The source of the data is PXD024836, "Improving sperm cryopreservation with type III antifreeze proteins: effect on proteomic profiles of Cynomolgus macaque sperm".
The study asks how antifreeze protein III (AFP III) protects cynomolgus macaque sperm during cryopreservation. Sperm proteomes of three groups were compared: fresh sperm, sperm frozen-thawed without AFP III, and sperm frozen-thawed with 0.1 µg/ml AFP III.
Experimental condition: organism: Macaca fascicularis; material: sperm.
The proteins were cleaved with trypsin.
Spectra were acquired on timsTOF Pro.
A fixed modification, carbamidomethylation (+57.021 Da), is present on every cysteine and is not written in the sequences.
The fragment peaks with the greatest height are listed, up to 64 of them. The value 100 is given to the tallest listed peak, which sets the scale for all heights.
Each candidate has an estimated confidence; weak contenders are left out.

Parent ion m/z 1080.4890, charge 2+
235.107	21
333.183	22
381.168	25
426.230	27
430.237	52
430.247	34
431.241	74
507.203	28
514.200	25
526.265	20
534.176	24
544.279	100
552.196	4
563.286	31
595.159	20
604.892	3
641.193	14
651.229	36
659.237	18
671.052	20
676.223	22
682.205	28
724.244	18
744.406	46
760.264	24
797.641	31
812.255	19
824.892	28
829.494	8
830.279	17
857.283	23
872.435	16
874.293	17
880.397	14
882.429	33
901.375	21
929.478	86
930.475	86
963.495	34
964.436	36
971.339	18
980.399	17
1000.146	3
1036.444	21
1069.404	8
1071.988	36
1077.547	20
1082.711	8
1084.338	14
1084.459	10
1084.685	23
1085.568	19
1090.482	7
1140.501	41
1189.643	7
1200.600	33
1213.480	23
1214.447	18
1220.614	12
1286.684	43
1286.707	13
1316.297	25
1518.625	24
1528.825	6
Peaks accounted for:
| m/z | ion |
|---|---|
| 430.247 | y3 +PWK |
| 544.279 | y4 +N |
| 744.406 | y6 +TV |
| 929.478 | y8 +GQ |
| 1189.643 | y10 +LF |
| 1286.684 | y11 +P |
| 235.107 | b2 +FS |
| 760.264 | b6 |
| 874.293 | b7 +N |
| 971.339 | b8 +P |
| 1084.459 | b9 +L |
| 857.283 | b7-NH3 |
| 1213.480 | b10-H2O |
| 1071.988 | prec-NH3²⁺ |
| 930.475 | y8 M+1 |
Best hit: FSYDCSNPLFGQTVNPWK - very strong, 99%
Formula: C99H138N24O29S
Calculated mass: 2158.9782 Da
Intensity explained: 35%
Bonds covered: 9 of 17
Precursor neutral mass: 2158.963 Da
Specificity: one end was not made by the enzyme